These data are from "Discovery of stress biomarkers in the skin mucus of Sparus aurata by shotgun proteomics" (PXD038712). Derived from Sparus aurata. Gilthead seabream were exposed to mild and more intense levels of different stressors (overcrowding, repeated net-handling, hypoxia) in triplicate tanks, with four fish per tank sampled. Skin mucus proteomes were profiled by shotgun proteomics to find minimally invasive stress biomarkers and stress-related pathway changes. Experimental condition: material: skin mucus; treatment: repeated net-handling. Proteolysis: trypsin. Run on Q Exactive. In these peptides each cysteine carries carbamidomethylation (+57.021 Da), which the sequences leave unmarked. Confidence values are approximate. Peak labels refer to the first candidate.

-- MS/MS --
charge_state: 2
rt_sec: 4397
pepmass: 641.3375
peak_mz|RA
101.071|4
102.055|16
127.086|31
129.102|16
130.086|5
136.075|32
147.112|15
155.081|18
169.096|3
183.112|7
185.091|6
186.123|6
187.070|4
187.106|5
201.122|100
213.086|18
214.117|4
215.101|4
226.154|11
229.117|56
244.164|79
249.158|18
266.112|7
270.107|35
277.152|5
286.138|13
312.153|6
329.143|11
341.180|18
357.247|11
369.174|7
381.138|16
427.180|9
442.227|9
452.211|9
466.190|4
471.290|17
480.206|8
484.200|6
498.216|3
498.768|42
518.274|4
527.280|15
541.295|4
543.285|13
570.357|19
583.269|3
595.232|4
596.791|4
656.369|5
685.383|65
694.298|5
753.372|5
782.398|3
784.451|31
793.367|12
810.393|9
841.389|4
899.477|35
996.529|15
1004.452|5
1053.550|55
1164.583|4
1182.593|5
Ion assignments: 102.055 (Imm-E), 127.086 (GP-CO internal), 129.102 (y_1-H2O), 130.086 (y_1-NH3), 147.112 (y_1), 155.081 (GP internal), 185.091 (PD-CO internal), 186.123 (VN-CO internal), 187.070 (EG internal), 187.106 (DV-CO internal), 201.122 (a_2), 213.086 (PD internal), 214.117 (VN internal), 215.101 (DV internal), 226.154 (y_2-H2O), 229.117 (b_2), 244.164 (y_2), 270.107 (GPD internal), 286.138 (b_3), 312.153 (PDV internal), 329.143 (DVN internal), 357.247 (y_3), 369.174 (GPDV internal), 427.180 (PDVD internal), 442.227 (DVNL internal), 471.290 (y_4), 480.206 (b_5-H2O), 498.216 (b_5), 498.768 (y_9++), 518.274 (y_10-H2O++), 527.280 (y_10++), 570.357 (y_5), 685.383 (y_6), 694.298 (b_7-H2O), 784.451 (y_7), 793.367 (b_8-H2O), 899.477 (y_8), 996.529 (y_9), 1053.550 (y_10), 1164.583 (y_11-H2O), 1182.593 (y_11)
Likeliest peptide: VEGPDVDVNLPK (99%)
Chemical formula: C56H92N14O20 | Monoisotopic mass: 1280.6612 Da | Error: -0.6 ppm | Share of listed intensity explained: 81% | Cleavages seen: 11 of 11 | Precursor neutral mass: 1280.660 Da | Residues whose order the peaks leave open: none